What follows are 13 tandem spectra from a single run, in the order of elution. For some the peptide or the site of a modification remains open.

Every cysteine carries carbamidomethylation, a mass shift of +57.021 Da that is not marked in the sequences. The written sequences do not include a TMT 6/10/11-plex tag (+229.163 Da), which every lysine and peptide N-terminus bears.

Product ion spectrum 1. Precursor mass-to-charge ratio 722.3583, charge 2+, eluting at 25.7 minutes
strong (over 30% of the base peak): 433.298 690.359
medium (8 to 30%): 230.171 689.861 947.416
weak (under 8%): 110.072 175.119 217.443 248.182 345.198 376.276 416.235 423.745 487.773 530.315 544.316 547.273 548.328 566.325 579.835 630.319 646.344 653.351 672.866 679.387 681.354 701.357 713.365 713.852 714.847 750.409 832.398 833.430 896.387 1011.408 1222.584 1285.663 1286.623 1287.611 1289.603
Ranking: {"DAMM(+15.99)AMN(+0.98)GK": "very likely, 95%"}
Fragment annotation:
precursor-64^2	690.359
y2	433.298
tag ion	230.171
b7-64	947.416
y3	548.328
b1	345.198
b7	1011.408
y1	376.276
b3	547.273
b2	416.235
precursor-17^2	713.852
y3-18	530.315
y5	750.409
b6	896.387

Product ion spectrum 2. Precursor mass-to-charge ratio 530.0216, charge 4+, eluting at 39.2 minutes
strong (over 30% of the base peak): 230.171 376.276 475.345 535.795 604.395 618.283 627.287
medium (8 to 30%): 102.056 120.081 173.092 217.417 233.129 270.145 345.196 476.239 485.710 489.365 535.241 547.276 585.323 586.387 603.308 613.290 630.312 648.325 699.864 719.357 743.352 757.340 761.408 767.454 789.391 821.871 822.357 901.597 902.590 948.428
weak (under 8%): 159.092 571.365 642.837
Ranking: no reliable match

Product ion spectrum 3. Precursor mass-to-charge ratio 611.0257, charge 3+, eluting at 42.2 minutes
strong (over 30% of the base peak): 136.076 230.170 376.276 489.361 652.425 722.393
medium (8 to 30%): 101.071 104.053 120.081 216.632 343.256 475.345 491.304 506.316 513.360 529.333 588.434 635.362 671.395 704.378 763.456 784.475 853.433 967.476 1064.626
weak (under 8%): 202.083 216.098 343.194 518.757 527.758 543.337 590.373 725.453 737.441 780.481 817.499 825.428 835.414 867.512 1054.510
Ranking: {"LEAQLTENN(+0.98)IVK": "toss-up, 50%", "LEAQLTEN(+0.98)NIVK": "toss-up, 45%"}
The peaks do not settle the modification site.
Fragment annotation (best match):
y1	376.276
tag ion	230.170
y2	475.345
b4	671.395
Q immonium	101.071
b1	343.256
b5	784.475
y3	588.434
b3	543.337
b6-18	867.512
y5	817.499

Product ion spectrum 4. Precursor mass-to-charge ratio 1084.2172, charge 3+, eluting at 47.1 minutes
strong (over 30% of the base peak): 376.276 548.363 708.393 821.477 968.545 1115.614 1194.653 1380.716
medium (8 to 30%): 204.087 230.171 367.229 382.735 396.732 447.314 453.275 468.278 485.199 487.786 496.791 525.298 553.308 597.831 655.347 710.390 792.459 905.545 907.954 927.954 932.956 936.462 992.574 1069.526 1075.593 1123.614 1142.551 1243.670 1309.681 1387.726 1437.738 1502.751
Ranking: {"HTGPGILSMAN(+0.98)AGPNTNGSQFFICTAK": "likely, 80%", "HTGPGILSMANAGPNTN(+0.98)GSQFFICTAK": "long shot, 15%"}
The peaks do not settle the modification site.
Fragment annotation (best match):
y4	708.393
y6	968.545
y5	821.477
y7	1115.614
b10	1194.653
b12	1380.716
y3	548.363
y1	376.276
b7	905.545
b8-18^2	487.786
b11	1309.681
b6	792.459
y2	447.314
b9	1123.614
y10	1387.726
b13	1437.738
b8^2	496.791
y8	1243.670
b1	367.229
b2	468.278
tag ion	230.171
b10^2	597.831
b3	525.298
b7^2	453.275
b8	992.574
b6^2	396.732
b9-18^2	553.308
b11^2	655.347

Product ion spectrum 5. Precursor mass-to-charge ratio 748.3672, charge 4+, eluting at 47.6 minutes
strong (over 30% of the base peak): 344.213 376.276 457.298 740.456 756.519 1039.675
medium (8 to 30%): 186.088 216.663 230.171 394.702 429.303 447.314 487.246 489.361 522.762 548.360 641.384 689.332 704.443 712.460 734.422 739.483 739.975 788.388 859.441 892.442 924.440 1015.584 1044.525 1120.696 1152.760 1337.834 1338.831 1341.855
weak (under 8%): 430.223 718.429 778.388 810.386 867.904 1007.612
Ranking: {"AEGSDVANAVLDGADCIM(+15.99)LSGETAK with a sodium ion in place of a proton (+21.982 Da) (unlocalised)": "toss-up, 40%"}
Fragment annotation:
y1	376.276
b5	689.332
tag ion	230.171
y2-18	429.303
b6	788.388
b7	859.441
y3	548.360
y15-64^2	892.442
y2	447.314
y15^2	924.440
y5	734.422
b9	1044.525
y13^2	810.386
y13-64^2	778.388
y14^2	867.904

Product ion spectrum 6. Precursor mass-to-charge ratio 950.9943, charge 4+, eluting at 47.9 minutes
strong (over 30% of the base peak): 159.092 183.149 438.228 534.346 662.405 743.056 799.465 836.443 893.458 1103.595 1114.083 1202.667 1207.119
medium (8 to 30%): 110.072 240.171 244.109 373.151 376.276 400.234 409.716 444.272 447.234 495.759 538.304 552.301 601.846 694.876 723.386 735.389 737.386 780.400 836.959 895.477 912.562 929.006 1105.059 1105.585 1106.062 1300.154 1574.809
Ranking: {"VDYQTGPIVWGEPGTN(+0.98)GQHAFYQLIHQGTK": "likely, 80%"}
Fragment annotation:
y18^2	1114.083
b6	893.458
y18^3	743.056
b9	1202.667
b8	1103.595
W immonium	159.092
y3	534.346
y5	799.465
b5	836.443
y20^2	1207.119
y4	662.405
b4	735.389
y5^2	400.234
y21^2	1300.154
y14^2	929.006
b12	1574.809
H immonium	110.072
y1	376.276
internal-WGE	373.151
b2	444.272
internal-WG	244.109

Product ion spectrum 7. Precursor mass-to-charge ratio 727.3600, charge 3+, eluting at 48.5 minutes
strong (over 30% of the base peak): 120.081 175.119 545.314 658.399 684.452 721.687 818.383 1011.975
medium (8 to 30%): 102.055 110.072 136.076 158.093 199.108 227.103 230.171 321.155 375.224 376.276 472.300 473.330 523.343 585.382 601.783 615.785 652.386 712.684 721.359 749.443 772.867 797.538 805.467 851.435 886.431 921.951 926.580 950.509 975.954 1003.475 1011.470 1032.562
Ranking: {"SLDLFNCEVTNLNAYR with a sodium ion in place of a proton (+21.982 Da); the site is not settled": "toss-up, 40%"}
Fragment annotation:
y13^2	818.383
b3	545.314
y1	175.119
F immonium	120.081
b4	658.399
precursor-17^3	721.687
tag ion	230.171
Y immonium	136.076
b5	805.467
precursor-18^3	721.359
y8	950.509
y2-17	321.155
y1-17	158.093
y7	851.435

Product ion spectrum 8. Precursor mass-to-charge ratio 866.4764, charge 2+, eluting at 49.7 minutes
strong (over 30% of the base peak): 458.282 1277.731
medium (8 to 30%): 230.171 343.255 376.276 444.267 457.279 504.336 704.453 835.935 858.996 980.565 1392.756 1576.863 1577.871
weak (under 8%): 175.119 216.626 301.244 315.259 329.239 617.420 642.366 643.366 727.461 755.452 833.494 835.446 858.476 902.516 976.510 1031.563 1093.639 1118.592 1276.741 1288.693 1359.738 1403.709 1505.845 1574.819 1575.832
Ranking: {"VN(+0.98)QAIWLLCTGAR": "likely, 75%"}
Fragment annotation:
tag ion	230.171
b2	444.267
y1	175.119
b1	329.239
y11	1288.693
b4	643.366
y8	976.510
y12	1403.709
a1	301.244

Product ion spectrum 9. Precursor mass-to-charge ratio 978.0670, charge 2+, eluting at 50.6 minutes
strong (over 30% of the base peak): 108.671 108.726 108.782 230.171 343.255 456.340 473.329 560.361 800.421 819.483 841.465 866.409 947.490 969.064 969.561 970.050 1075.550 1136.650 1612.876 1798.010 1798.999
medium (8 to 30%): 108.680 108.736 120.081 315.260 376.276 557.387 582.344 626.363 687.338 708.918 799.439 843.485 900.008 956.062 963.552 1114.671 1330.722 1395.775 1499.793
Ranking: {"ILTFDQLALESPK with a sodium ion in place of a proton (+21.982 Da); the site is not settled": "very likely, 90%"}
Fragment annotation:
tag ion	230.171
b1	343.255
precursor-17^2	969.561
b5	819.483
b2	456.340
y2	473.329
precursor-18^2	969.064
y8	1136.650
y3	560.361
y12	1612.876
y11	1499.793
a1	315.260
y1	376.276
b3	557.387
b10	1395.775
F immonium	120.081

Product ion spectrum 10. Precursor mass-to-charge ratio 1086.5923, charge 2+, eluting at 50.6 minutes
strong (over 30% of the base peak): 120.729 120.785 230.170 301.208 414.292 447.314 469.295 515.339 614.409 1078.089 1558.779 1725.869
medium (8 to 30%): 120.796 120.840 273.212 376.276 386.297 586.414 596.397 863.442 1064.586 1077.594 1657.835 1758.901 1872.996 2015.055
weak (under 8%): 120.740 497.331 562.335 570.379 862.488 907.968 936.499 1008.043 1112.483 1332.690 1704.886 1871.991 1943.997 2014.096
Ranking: {"ALTVPELTQQMFDAK with a sodium ion in place of a proton (+21.982 Da); the site is not settled": "very likely, 90%"}
Fragment annotation:
y2	447.314
y11	1558.779
b4	614.409
b3	515.339
b13	1725.869
tag ion	230.170
b2	414.292
b1	301.208
precursor-17^2	1078.089
b4-18	596.397
precursor-18^2	1077.594
y1	376.276
y13	1758.901
a4	586.414
y12	1657.835
a1	273.212
a2	386.297
y14 M+1	1872.996
y14	1871.991
b3-18	497.331
y9	1332.690
y14^2	936.499

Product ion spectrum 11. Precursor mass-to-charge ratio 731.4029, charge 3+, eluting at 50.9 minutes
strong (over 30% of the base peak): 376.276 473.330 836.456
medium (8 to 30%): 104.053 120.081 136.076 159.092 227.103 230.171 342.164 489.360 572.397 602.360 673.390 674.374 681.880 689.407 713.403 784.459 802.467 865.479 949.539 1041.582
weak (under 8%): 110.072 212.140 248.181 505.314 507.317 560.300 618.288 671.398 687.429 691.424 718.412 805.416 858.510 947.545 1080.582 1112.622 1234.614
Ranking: {"VCALYIMAGT(-18.01)VDDVPK": "very likely, 85%"}
Fragment annotation:
y2	473.330
y1	376.276
b5	836.456
b4	673.390
Y immonium	136.076
b6	949.539
tag ion	230.171
M immonium	104.053
y8	1041.582
y3	572.397
b7	1080.582
y9	1112.622
y4	687.429

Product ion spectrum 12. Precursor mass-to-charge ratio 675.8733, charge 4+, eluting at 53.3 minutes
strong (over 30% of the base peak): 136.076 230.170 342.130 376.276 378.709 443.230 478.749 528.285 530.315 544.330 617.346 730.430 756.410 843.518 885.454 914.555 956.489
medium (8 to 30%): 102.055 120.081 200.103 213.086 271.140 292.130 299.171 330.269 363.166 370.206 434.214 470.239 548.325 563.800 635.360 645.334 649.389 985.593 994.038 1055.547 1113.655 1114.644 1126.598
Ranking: {"SINPDEAVAYGAAVQAAILS(-18.01)GDK": "toss-up, 60%", "SINPDEAVAYGAAVQAAILSGD(-18.01)K": "long shot, 25%"}
The peaks do not settle the modification site.
Fragment annotation (best match):
b3	544.330
b7	956.489
y5	730.430
tag ion	230.170
y4	617.346
y1	376.276
internal-PDE	342.130
b6	885.454
Y immonium	136.076
y6	843.518
y3-18	530.315
y7	914.555
b5	756.410
y8	985.593
y3	548.325
internal-PD	213.086
internal-AVQ	299.171
internal-QA	200.103
y9	1113.655
E immonium	102.055
b9	1126.598
internal-AYG	292.130
internal-AAVQ	370.206
internal-AYGA	363.166
internal-QAA	271.140

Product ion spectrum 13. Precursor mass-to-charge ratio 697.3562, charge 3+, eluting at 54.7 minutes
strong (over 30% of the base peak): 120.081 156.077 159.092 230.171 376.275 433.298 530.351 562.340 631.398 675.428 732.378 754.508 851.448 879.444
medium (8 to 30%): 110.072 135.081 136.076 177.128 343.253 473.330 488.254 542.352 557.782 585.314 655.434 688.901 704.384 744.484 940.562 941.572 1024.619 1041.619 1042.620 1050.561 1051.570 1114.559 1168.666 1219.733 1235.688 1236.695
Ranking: {"EEPFFPPPEEFVFIH": "likely, 80%"}
Fragment annotation:
F immonium	120.081
b4	732.378
tag ion	230.171
b5	879.444
y1	156.077
a5	851.448
b2	488.254
y9^2	557.782
H immonium	110.072
a4	704.384
y9	1114.559
b3	585.314

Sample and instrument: Sample source (organism): Rattus norvegicus. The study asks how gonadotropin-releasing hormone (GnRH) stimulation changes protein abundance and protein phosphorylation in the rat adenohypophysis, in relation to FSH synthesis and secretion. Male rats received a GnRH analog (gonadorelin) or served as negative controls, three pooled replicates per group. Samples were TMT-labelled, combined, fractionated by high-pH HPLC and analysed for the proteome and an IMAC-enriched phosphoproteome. Sample details: material: adenohypophysis; multiplexed conditions: negative control and GnRH (gonadorelin) treated. Proteolytic enzyme: trypsin. Fragmentation was carried out by HCD, with Q Exactive HF as the instrument.